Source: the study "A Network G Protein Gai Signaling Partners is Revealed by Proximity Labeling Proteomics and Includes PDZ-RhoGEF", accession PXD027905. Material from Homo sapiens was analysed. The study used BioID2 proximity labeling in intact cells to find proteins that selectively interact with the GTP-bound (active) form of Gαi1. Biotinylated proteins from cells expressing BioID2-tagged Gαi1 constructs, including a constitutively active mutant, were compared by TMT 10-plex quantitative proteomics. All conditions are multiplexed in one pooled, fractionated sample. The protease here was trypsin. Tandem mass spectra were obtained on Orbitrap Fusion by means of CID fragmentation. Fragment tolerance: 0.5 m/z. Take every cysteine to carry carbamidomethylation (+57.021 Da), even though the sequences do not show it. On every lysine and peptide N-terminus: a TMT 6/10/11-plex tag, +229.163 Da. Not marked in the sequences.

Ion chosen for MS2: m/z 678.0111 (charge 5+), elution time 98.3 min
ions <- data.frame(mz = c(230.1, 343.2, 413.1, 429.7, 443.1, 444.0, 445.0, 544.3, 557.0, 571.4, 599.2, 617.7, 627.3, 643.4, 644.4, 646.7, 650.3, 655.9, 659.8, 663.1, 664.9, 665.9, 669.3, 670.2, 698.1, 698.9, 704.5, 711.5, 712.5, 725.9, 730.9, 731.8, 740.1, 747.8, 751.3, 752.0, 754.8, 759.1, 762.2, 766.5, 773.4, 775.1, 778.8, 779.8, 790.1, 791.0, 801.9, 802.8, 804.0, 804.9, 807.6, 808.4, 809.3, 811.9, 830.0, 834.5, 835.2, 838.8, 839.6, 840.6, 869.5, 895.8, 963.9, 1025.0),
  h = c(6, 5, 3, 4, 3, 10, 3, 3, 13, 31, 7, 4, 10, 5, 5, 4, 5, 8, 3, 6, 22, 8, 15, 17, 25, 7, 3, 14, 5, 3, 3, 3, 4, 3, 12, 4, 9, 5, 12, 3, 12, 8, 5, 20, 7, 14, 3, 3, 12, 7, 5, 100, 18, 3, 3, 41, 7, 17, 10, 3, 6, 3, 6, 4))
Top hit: LGVSGSRPEVAAKPALPTQKPAGTLPR
Est. probability: 99%
Modified residues: only the fixed ones
Precursor error: +0.4 ppm
Share of listed intensity explained: 34%
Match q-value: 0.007
Species: Homo sapiens
Neutral mass: 3385.019 Da
Matched peaks: 834.5 -> y20^3 | 571.4 -> b13^3 | 698.1 -> y11^2 | 664.9 -> b16^3 | 838.8 -> y14^2 | 711.5 -> y7 | 557.0 -> b9^2 | 627.3 -> b15^3 | 444.0 -> b7^2 | 754.8 -> y12^2 | 790.1 -> y13^2 | 869.5 -> b7-NH3 | 343.2 -> b1 | 643.4 -> b5